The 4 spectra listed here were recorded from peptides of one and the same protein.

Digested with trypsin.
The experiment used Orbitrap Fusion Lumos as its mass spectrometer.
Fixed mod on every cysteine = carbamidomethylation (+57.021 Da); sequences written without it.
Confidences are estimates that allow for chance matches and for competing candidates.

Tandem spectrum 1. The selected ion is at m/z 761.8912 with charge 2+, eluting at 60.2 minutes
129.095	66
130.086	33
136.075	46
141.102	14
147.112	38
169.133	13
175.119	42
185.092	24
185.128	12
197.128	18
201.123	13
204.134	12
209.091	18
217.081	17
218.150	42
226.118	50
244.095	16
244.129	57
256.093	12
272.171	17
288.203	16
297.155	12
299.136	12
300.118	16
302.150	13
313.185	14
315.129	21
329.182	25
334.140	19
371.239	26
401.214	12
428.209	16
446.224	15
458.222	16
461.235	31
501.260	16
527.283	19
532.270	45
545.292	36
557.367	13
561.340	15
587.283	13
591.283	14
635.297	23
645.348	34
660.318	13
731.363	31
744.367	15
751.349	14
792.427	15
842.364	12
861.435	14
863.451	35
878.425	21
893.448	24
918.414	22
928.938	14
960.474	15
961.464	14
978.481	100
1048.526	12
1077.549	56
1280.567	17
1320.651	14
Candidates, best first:
- TTDKVDAFLANEAK | high
Matched peaks:
m/z 978.481: y9
m/z 244.129: int(DK)
m/z 1077.549: y10
m/z 532.270: y5
m/z 218.150: y2
m/z 147.112: y1
m/z 545.292: b5
m/z 863.451: y8
m/z 645.348: y6
m/z 130.086: y1-NH3
m/z 461.235: y4
m/z 731.363: b7
m/z 329.182: y3-H2O
m/z 185.092: b2-H2O
m/z 315.129: int(ANE)
m/z 878.425: b8
m/z 334.140: int(DAF)
m/z 527.283: b5-H2O
m/z 217.081: int(TD)
m/z 428.209: b4-H2O
m/z 300.118: b3-H2O
m/z 458.222: int(DKVD)
m/z 792.427: y7
m/z 960.474: y9-H2O
m/z 446.224: b4
m/z 961.464: y9-NH3
m/z 660.318: b6
m/z 201.123: y2-NH3
m/z 185.128: int(LA)

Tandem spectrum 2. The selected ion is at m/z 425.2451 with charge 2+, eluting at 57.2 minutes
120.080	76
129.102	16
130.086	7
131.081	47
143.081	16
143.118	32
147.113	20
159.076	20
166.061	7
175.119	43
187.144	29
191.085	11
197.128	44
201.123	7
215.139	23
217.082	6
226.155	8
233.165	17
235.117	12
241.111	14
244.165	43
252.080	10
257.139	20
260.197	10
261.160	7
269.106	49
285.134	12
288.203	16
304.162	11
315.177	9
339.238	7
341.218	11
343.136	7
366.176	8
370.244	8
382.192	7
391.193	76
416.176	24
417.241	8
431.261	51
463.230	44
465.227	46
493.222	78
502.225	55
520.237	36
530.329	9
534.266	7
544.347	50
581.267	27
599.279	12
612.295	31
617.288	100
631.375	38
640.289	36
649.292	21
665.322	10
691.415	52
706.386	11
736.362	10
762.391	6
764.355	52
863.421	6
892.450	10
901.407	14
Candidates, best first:
- SAFLGNIK | high
Matched peaks:
m/z 120.080: imm(F)
m/z 691.415: y6
m/z 431.261: y4
m/z 544.347: y5
m/z 131.081: a2
m/z 147.113: y1
m/z 159.076: b2
m/z 129.102: y1-H2O
m/z 260.197: y2
m/z 130.086: y1-NH3
Probably co-isolated: ELMHFPESER (3+), giving y1 175.119, y2 304.162, y3 391.193, y4 520.237, y5 617.288, y6 764.355

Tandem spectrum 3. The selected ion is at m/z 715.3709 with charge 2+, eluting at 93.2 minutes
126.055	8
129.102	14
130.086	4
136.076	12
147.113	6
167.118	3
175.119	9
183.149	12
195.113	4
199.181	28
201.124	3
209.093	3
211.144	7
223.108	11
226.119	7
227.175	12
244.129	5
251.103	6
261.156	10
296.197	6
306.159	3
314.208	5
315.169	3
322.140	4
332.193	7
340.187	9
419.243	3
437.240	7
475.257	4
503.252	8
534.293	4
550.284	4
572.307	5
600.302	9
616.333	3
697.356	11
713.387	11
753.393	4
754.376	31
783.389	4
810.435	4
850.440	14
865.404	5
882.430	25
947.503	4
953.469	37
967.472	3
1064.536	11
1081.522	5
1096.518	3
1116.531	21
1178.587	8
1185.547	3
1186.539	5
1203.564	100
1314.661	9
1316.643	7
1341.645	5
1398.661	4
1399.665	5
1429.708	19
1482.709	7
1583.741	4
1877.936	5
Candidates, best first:
- IISYAQGFMLMR | high
Matched peaks:
m/z 1203.564: y10
m/z 953.469: y8
m/z 754.376: y6
m/z 199.181: a2
m/z 882.430: y7
m/z 1116.531: y9
m/z 136.076: imm(Y)
m/z 227.175: b2
m/z 697.356: y5
m/z 223.108: int(SY-CO)
m/z 175.119: y1
m/z 1316.643: y11
m/z 251.103: int(SY)
m/z 296.197: b3-H2O
m/z 865.404: y7-NH3
m/z 1186.539: y10-NH3
m/z 314.208: b3
m/z 550.284: y4
m/z 322.140: int(SYA)
m/z 419.243: y3
m/z 306.159: y2
m/z 1185.547: y10-H2O
m/z 201.124: int(IS)

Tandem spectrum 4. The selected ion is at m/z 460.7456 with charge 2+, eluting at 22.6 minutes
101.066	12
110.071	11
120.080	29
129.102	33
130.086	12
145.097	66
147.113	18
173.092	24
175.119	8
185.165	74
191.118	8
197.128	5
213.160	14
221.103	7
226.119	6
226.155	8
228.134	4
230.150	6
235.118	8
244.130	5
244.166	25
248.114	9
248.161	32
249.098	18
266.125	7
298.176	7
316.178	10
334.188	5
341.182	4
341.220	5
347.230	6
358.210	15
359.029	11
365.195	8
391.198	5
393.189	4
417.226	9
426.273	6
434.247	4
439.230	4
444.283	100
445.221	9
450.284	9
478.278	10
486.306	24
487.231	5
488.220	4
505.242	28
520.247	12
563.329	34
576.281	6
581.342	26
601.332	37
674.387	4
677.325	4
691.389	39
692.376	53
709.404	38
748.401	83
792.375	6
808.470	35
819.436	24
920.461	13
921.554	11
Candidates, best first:
- TAFDKNPK | high
Matched peaks:
m/z 748.401: y6
m/z 145.097: a2
m/z 601.332: y5
m/z 129.102: y1-H2O
m/z 120.080: imm(F)
m/z 505.242: int(FDKN)
m/z 244.166: y2
m/z 819.436: y7
m/z 173.092: b2
m/z 486.306: y4
m/z 147.113: y1
m/z 358.210: y3
m/z 130.086: y1-NH3
m/z 226.155: y2-H2O
m/z 391.198: int(FDK)
m/z 341.182: y3-NH3
m/z 677.325: b6
Probably co-isolated: LVQHPVTK (2+), giving b2 213.160, y2 248.161, b3 341.220, y3 347.230, y4 444.283, b4 478.278, y5 581.342, y6 709.404, y7 808.470

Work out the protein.
6-phosphogluconate dehydrogenase, decarboxylating (g.11512, A0A1B6F0W7, Cuerna arida).

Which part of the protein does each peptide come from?
TTDKVDAFLANEAK (36-49), IISYAQGFMLMR (332-343), SAFLGNIK (370-377), TAFDKNPK (378-385).

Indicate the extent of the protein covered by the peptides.
Covered residues: 42/483 (9%).